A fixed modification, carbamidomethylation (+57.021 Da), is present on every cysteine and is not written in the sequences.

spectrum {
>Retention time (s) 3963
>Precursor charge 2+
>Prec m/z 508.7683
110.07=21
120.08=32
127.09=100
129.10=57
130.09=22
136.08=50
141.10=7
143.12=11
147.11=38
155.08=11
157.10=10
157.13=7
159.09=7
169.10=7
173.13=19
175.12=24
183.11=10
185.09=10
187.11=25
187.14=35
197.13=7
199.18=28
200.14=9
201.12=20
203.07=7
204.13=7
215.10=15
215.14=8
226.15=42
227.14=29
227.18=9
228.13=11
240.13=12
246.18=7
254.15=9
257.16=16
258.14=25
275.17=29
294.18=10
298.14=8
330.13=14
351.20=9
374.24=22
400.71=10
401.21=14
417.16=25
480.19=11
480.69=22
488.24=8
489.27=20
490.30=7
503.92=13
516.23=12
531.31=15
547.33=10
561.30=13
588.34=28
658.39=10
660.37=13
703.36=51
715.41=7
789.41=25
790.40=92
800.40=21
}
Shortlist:
1. (ac)-ALSDVDVQK (0.99)
Theoretical neutral mass: 1015.5186 Da | Precursor error: +3.4 ppm | Intensity explained: 36% | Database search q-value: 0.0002 | Source protein: Uncharacterized protein (GEV33_010743, A0A8J6L5V1) | Position in protein: 2-10 | Taxon: Tenebrio molitor | Measured neutral mass: 1015.522 Da | Order taken from the database: A1-L2
Assigned peaks: 129.10 [y(1)-H2O]; 130.09 [y(1)-NH3]; 147.11 [y(1)]; 227.14 [b(2)]; 257.16 [y(2)-H2O]; 258.14 [y(2)-NH3]; 275.17 [y(2)]; 330.13 [int(DVD)]; 374.24 [y(3)]; 417.16 [int(SDVD)]; 489.27 [y(4)]; 588.34 [y(5)]; 703.36 [y(6)]; 790.40 [y(7)]

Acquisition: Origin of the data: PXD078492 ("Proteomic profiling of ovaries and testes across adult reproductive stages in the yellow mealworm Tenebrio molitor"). The sample was taken from Tenebrio molitor. Gonad proteins digested to peptides; EASY-nLC 1200 with C18 trap and 15 cm analytical column, 120-min gradient, Q Exactive HF, data-dependent acquisition. Sample conditions: material: ovary; time: 1 days post-eclosion. Proteins were digested with trypsin. Mass spectrometer: Q Exactive HF. Fragmentation method: HCD.